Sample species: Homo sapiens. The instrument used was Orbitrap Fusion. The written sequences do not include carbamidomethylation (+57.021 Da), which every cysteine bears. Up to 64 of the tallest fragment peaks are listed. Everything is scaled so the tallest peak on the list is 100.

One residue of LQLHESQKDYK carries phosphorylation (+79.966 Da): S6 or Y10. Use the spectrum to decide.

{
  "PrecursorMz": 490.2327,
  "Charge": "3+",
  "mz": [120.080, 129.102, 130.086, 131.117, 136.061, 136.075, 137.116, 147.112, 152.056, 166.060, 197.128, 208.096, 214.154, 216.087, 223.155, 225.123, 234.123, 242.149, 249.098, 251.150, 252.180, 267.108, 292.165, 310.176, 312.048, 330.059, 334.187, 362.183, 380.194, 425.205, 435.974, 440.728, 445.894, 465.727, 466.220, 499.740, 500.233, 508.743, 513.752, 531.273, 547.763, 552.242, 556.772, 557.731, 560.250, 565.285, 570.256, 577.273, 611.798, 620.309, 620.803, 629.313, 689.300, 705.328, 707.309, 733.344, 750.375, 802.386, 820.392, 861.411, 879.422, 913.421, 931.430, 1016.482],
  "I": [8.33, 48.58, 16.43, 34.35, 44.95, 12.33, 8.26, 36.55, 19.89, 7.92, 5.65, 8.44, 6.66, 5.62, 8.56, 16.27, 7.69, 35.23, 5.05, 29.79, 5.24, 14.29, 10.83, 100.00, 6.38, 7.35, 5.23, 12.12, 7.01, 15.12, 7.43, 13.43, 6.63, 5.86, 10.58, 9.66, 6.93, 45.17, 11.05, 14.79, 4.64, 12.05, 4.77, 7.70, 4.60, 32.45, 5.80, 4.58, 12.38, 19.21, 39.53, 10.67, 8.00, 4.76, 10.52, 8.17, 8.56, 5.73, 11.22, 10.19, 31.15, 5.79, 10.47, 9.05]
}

Modified at S6: LQLHES(ph)QKDYK. The evidence from y2 at 310.176 and y3 at 425.205 fits S6 and not Y10.

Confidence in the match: 99%
Peak assignments: y1 147.112, y2 310.176, y3 425.205, y8^2 557.731, b2 242.149, y1-H2O 129.102, y1-NH3 130.086, y2-H2O 292.165, y6-H3PO4 750.375, y7-H3PO4 879.422, y8-H3PO4 1016.482, y8-H3PO4^2 508.743, y9-H3PO4^2 565.285, y10-H3PO4^2 629.313, b2-NH3 225.123, b9-H3PO4^2 531.273, a2 214.154, int. LH-CO 223.155, int. HE-H2O 249.098, int. LH 251.150, int. HE 267.108, int. LHE-H2O 362.183, int. LHE 380.194, immonium Y 136.075